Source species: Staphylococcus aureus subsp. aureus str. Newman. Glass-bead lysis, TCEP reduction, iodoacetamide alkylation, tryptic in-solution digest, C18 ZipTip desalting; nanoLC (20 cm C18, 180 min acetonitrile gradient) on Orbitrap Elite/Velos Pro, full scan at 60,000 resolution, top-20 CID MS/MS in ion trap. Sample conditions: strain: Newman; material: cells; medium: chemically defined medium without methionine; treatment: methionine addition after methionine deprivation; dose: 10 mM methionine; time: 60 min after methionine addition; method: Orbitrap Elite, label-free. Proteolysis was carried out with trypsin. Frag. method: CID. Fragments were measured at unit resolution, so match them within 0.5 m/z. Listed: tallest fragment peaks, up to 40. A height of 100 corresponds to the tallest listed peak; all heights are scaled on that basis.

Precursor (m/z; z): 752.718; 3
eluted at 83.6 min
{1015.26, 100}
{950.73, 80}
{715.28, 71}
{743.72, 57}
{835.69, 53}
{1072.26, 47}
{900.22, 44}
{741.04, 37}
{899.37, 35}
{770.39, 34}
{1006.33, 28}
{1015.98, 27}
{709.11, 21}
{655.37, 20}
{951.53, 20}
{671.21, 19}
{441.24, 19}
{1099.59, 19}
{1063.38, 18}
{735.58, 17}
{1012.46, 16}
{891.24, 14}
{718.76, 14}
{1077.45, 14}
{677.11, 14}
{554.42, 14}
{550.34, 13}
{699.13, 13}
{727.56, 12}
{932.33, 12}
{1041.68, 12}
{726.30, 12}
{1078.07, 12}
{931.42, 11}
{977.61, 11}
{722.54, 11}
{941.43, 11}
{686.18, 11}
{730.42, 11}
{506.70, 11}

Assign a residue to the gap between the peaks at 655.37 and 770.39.
Peak-to-peak difference 115.02; matches aspartate (D), residue mass 115.03.

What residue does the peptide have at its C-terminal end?
R (arginine).

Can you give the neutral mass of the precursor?
2255.132 Da, which is the difference m/z − 1.00728 multiplied by 3.

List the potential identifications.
{"INETESEKLLSLEDTLHER": "very high, 99%"}

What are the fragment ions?
1015.26	y17++
950.73	y16++
715.28	y18+++
743.72	b13++
835.69	y14++
1072.26	y18++
900.22	y15++
899.37	y7
770.39	y6
655.37	y5
441.24	y3
1099.59	y9
1012.46	y8
554.42	y4
550.34	y9++
727.56	y12++
1041.68	b18++
931.42	b8

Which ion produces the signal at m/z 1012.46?
m/z 1012.46 is y8: the last 8 residues (LEDTLHER), charge 1+.

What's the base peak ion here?
m/z 1015.26: y17++, the last 17 residues (ETESEKLLSLEDTLHER), charge 2+.

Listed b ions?
b8, b13 and b18.

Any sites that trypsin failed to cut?
1 found, after K8.